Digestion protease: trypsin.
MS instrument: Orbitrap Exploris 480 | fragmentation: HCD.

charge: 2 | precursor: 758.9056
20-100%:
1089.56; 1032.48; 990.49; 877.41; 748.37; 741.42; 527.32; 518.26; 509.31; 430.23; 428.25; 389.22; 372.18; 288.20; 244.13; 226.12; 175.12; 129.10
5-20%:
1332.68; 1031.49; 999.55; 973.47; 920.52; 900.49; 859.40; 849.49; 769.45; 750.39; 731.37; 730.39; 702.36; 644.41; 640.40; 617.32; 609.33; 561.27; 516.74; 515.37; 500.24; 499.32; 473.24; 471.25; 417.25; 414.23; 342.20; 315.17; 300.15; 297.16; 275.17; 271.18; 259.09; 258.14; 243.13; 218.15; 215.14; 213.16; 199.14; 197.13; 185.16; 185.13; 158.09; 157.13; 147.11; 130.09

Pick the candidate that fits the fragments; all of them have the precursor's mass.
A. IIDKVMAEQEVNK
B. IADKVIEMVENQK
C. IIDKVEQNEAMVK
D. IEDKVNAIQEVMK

B (IADKVIEMVENQK). b and y ions matched: 5 for A, 20 for B, 3 for C and 3 for D.

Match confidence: 99%
Fragment matches: y1-18 129.10 | y1-17 130.09 | y1 147.11 | a2 157.13 | b2 185.13 | internal-VI-28 185.16 | internal-VI 213.16 | internal-IE-28 215.14 | internal-IE 243.13 | internal-DK 244.13 | y2-17 258.14 | y2 275.17 | b3 300.15 | internal-ADK 315.17 | internal-VIE 342.20 | y3 389.22 | internal-ADKV 414.23 | b4 428.25 | internal-VIEM 473.24 | a5 499.32 | y4-18 500.24 | b5-18 509.31 | y4 518.26 | b5 527.32 | y10(2+) 609.33 | y5 617.32 | b6 640.40 | y12(2+) 702.36 | y6 748.37 | p-17(2+) 750.39 | b7 769.45 | y7-18 859.40 | y7 877.41 | b8 900.49 | y8-17 973.47 | y8 990.49 | b9 999.55 | y9 1089.56 | y11 1332.68